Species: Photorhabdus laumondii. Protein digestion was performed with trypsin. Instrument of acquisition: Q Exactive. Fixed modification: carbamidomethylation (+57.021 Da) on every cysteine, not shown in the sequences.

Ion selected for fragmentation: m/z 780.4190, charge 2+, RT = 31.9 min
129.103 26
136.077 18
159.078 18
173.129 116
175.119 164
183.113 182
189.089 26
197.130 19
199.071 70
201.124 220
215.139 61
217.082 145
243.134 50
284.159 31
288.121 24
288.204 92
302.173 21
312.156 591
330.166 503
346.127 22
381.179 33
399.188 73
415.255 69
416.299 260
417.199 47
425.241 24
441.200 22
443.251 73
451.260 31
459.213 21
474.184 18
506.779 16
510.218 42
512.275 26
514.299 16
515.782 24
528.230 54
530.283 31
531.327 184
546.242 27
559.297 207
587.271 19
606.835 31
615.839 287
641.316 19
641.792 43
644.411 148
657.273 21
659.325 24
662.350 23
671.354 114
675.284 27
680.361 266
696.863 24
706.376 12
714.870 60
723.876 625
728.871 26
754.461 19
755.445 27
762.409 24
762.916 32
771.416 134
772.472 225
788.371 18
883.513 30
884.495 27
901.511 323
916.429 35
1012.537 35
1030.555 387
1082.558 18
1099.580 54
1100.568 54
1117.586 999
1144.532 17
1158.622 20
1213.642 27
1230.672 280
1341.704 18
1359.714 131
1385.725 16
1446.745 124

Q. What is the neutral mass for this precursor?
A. 1558.823 Da = 2 × (m/z − 1.00728).

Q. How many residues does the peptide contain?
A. A total of 13 residues.

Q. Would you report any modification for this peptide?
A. No modification to report.

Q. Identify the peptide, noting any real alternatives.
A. ISELSEEQIDKLR
Estimated probability: 99%

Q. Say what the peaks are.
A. 173.129 a2; 175.119 y1; 183.113 b2-H2O; 189.089 internal-SE-CO; 199.071 internal-SE-H2O; 201.124 b2; 215.139 internal-EL-CO; 217.082 internal-SE; 243.134 internal-EL; 288.204 y2; 302.173 a3; 312.156 b3-H2O; 330.166 b3; 346.127 internal-SEE; 415.255 a4; 416.299 y3; 417.199 internal-SELS; 425.241 b4-H2O; 443.251 b4; 451.260 y7 2+; 459.213 internal-ELSE; 474.184 internal-SEEQ; 506.779 y8-H2O 2+; 512.275 b5-H2O; 514.299 y4-NH3; 515.782 y8 2+; 530.283 b5; 531.327 y4; 559.297 y9 2+; 606.835 y10-H2O 2+; 615.839 y10 2+; 641.316 b6-H2O; 644.411 y5; 659.325 b6; 671.354 y11-H2O 2+; 680.361 y11 2+; 714.870 y12-H2O 2+; 723.876 y12 2+; 754.461 y6-H2O; 755.445 y6-NH3; 771.416 precursor-H2O 2+; 772.472 y6; 788.371 b7; 901.511 y7; 916.429 b8; 1012.537 y8-H2O; 1030.555 y8; 1099.580 y9-H2O; 1100.568 y9-NH3; 1117.586 y9; 1144.532 b10; 1213.642 y10-NH3; 1230.672 y10; 1341.704 y11-H2O; 1359.714 y11; 1385.725 b12; 1446.745 y12

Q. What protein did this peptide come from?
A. Small ribosomal subunit protein uS13 (rpsM, Q7MYH2), residues 45 to 57.

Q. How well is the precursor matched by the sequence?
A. That is an error of +2.0 ppm, since the calculated m/z is 780.4174.

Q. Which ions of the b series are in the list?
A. b2, b3, b4, b5, b6, b7, b8, b10 and b12.